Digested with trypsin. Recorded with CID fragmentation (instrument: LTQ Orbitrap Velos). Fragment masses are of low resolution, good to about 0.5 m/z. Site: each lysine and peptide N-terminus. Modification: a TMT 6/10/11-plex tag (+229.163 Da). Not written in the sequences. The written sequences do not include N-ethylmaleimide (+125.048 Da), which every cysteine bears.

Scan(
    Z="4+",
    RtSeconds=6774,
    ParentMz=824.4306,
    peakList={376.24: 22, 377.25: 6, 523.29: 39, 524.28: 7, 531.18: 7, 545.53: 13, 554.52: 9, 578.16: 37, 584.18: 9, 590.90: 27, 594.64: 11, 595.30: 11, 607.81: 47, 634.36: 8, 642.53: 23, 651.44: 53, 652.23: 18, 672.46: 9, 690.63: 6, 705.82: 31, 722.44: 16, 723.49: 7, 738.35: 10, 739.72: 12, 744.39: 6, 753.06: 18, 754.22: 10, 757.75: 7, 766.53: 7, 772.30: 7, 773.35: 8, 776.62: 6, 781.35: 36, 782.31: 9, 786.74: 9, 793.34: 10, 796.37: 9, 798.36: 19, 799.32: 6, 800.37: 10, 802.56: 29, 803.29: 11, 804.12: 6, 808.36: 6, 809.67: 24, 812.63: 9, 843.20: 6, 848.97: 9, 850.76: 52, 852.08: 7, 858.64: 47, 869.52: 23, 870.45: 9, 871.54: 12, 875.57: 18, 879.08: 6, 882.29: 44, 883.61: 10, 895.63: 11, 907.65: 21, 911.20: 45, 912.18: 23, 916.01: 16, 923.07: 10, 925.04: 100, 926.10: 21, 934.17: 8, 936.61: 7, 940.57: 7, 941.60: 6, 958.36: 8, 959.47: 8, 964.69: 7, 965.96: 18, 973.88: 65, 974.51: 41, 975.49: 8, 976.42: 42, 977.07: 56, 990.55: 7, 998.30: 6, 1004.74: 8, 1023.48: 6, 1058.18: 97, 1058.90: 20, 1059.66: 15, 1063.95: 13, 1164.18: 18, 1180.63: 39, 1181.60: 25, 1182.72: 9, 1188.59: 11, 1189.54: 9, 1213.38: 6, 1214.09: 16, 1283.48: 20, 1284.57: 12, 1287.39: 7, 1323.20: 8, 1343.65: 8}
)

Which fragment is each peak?
376.24 = y1 +K | 651.44 = y3 +QF | 722.44 = y4 +A | 869.52 = y5 +F | 1180.63 = y8 +PDV | 590.90 = y8²⁺ | 1343.65 = y9 +Y | 672.46 = y9²⁺ | 773.35 = y11²⁺ +AM | 796.37 = b12²⁺ | 875.57 = b14²⁺ +SA | 911.20 = b15²⁺ +A | 607.81 = b15³⁺ | 976.42 = b16²⁺ +M | 1058.18 = b17²⁺ +Y | 705.82 = b17³⁺ | 1164.18 = b19²⁺ +PD | 1214.09 = b20²⁺ +V | 1287.39 = b21²⁺ +F | 858.64 = b21³⁺ | 882.29 = b22³⁺ +A | 925.04 = b23³⁺ +Q | 973.88 = b24³⁺ +F | 634.36 = y3-NH3 | 523.29 = y2 or b2 | 738.35 = b18³⁺ or y10²⁺ | 377.25 = y1+i | 723.49 = y4+i | 870.45 = y5+i | 1181.60 = y8+i

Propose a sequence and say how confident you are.
RHGEEVTPEDVLSAAMYPDVFAQFK (very strong, 99%)

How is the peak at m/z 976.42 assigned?
The m/z 976.42 peak is b16²⁺, meaning the first 16 residues (RHGEEVTPEDVLSAAM), charge 2+.